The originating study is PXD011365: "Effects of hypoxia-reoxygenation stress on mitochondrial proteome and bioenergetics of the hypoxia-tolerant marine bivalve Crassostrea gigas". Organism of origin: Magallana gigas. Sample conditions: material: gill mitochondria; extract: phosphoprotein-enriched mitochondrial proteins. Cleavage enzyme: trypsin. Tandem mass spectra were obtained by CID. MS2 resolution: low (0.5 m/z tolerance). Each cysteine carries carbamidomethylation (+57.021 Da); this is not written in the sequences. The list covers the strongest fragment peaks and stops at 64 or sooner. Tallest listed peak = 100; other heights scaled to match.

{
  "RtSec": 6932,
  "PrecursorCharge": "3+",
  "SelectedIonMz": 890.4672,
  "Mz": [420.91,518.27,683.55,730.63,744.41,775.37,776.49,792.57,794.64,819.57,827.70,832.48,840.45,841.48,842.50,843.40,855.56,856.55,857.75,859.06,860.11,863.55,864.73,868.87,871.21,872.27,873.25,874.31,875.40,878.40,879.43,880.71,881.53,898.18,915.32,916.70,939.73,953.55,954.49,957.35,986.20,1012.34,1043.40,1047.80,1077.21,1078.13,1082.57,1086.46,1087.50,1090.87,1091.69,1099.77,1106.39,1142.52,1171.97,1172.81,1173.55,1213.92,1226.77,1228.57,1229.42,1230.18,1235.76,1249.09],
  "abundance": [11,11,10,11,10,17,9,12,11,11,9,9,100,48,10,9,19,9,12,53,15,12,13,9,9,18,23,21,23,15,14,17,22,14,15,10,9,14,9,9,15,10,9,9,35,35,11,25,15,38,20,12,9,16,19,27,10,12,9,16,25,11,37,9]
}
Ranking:
  NVIYPDRVEPLYQEIPNAVHFR: probable
PTMs: none
Error: +1.3 ppm
Matched intensity: 33%
Backbone bonds with an ion: 8 of 21
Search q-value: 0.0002
Neutral mass: 2668.380 Da
Matched peaks:
730.63  b12²⁺
792.57  y13²⁺
794.64  b13²⁺
840.45  y7
841.48  y7 M+1
859.06  b14²⁺
953.55  y8
954.49  y8 M+1
1082.57  y9
1086.46  b9
1087.50  b9 M+1
1090.87  y18²⁺
1106.39  b19²⁺
1228.57  y20²⁺